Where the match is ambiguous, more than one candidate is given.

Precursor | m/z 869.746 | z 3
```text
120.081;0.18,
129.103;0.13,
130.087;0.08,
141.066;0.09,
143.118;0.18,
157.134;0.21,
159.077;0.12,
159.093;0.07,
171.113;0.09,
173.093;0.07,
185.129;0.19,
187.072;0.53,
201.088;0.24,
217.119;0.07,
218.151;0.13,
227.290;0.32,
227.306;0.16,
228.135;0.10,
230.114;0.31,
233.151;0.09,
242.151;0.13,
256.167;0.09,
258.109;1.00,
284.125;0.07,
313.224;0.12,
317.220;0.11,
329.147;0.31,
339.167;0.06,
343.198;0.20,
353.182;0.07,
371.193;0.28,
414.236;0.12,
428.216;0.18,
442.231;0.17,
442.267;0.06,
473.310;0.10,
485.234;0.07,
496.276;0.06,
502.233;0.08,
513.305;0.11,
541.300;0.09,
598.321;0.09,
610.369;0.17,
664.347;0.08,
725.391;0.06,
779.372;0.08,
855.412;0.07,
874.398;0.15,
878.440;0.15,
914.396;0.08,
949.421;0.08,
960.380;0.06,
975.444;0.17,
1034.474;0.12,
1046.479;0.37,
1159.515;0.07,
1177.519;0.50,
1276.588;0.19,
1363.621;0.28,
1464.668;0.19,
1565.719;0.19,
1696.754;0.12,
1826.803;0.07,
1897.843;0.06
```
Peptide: GEAIAVGIAEMTTSVMATC(+45.99)DHGVVAK 99%
PTMs: methylthio (MMTS) blocking on C19; Formula: C108H183N29O37S4; Calculated monoisotopic mass: 2606.2213 Da; Explained intensity: 72%; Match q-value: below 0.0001; Order not shown by the fragments: G1-E2, I8-E10, G22-V23, A25-K26
Fragment ions: 129.103 y1-18, 130.087 y1-17, 143.118 int. AV-28, 157.134 int. AI-28, 159.077 a2, 171.113 int. AV, 173.093 int. AT, 185.129 int. AI, 187.072 b2, 201.088 int. EA, 218.151 y2, 228.135 int. AVG, 230.114 a3, 242.151 int. GIA, 256.167 int. AIA, 258.109 b3, 317.220 y3, 343.198 a4, 353.182 b4-18, 371.193 b4, 414.236 a5, 442.231 b5, 473.310 y5, 513.305 a6, 541.300 b6, 598.321 b7, 610.369 y6, 725.391 y7, 874.398 y8, 975.444 y9, 1046.479 y10, 1159.515 y11-18, 1177.519 y11, 1276.588 y12, 1363.621 y13, 1464.668 y14, 1565.719 y15, 1696.754 y16

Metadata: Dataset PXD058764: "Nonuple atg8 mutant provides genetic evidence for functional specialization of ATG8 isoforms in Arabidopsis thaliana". Taxon: Arabidopsis thaliana. The sample: strain: Col-0; material: seedlings, 7-day-old; extract: streptavidin pull-down of biotinylated proteins, on-bead trypsin digest. The protease used was trypsin. The fragmentation method was HCD, and the measurements were made on Orbitrap Exploris 480.